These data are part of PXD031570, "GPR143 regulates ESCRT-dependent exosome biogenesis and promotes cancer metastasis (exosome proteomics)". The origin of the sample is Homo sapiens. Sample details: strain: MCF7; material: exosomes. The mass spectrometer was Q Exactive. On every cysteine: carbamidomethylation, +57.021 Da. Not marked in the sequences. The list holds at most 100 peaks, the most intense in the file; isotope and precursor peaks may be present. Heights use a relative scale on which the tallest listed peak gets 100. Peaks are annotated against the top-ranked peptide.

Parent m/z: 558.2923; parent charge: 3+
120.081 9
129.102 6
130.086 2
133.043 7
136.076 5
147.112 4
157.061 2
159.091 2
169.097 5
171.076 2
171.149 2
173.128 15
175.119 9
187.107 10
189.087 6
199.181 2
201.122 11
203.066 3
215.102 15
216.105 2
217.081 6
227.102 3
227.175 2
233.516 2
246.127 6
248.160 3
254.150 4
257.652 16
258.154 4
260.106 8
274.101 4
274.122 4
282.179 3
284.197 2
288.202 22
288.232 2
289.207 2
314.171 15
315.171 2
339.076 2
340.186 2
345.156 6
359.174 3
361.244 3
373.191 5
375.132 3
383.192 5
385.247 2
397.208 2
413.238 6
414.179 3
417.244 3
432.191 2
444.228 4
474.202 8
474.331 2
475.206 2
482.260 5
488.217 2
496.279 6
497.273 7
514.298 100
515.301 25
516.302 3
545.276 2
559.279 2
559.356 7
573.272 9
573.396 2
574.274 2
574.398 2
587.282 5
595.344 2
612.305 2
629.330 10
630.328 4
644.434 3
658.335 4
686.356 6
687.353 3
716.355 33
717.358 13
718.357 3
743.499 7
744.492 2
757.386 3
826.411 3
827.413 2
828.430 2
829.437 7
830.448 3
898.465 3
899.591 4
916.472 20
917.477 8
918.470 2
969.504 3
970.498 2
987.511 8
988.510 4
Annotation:
175.119	y1
288.202	y2
417.244	y3
514.298	y4
257.652	y4^2
629.330	y5
716.355	y6
829.437	y7
916.472	y8
987.511	y9
215.102	b2
314.171	b3
413.238	b4
573.272	b5
686.356	b6
757.386	b7
497.273	y4-NH3
898.465	y8-H2O
969.504	y9-H2O
826.411	b8-H2O
187.107	a2
385.247	a4
545.276	a5
173.128	SL-CO internal
201.122	SL internal
203.066	SD internal
227.102	PE internal
246.127	CL-CO internal
260.106	VC internal
274.122	CL internal
340.186	PEL internal
345.156	CLA internal
359.174	VVC internal
373.191	VCL internal
432.191	CLAS internal
444.228	VCLA internal
474.202	DVVC internal
133.043	immonium C(cam)
216.105	b2+i
258.154	y4^2+i
289.207	y2+i
315.171	b3+i
475.206	DVVC internal+i
515.301	y4+i
516.302	y4+2i
574.274	b5+i
630.328	y5+i
687.353	b6+i
717.358	y6+i
718.357	y6+2i
827.413	b8-H2O+i
830.448	y7+i
917.477	y8+i
918.470	y8+2i
970.498	y9-H2O+i
988.510	y9+i
Sequences that fit: {"VDVVCLASLSDPELR": "99%"}
Modified residues: only the fixed ones
Formula: C71H121N19O25S
Monoisotopic mass: 1671.8502 Da
Precursor error: +2.9 ppm
Share of listed intensity explained: 76%
Cleavages seen: 13 of 14
Precursor neutral mass: 1671.855 Da
Stretches of unproven order: V1-D2